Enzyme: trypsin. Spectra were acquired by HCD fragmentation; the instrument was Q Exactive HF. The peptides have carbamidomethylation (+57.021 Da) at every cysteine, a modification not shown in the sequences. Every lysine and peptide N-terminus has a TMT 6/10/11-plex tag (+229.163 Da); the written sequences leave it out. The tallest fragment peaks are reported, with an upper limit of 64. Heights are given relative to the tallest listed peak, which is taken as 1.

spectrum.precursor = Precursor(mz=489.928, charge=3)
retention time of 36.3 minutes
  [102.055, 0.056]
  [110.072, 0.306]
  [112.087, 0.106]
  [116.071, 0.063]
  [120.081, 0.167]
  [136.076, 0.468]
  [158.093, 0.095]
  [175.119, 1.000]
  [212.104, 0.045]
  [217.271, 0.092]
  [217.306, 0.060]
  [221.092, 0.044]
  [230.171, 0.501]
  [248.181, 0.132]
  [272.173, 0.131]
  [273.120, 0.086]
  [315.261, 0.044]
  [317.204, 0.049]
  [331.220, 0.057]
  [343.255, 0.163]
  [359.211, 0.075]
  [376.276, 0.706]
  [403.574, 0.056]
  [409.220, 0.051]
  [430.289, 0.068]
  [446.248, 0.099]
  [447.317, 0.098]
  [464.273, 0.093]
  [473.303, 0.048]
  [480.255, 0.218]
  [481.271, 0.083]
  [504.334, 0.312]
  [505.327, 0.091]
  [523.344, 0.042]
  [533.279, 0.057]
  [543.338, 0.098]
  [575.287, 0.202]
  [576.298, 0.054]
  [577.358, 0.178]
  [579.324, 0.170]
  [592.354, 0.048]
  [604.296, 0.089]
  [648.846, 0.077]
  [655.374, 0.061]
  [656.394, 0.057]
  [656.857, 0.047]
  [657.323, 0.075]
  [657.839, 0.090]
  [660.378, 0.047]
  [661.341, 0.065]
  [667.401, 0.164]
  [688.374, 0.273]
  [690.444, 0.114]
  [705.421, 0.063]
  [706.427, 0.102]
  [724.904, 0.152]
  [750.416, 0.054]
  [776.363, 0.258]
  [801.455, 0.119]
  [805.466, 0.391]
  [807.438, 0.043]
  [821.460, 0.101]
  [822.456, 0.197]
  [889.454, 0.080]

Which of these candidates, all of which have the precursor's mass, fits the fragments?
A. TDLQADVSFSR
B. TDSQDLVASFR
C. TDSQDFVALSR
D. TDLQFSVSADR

B - TDSQDLVASFR.

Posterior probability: 99%
Peaks accounted for:
112.087,imm R-NH3
120.081,imm F
158.093,y1-NH3
175.119,y1
230.171,tag ion
331.220,b1
409.220,y3
446.248,b2
480.255,y4
533.279,b3
579.324,y5
661.341,b4
776.363,b5
807.438,y7
889.454,b6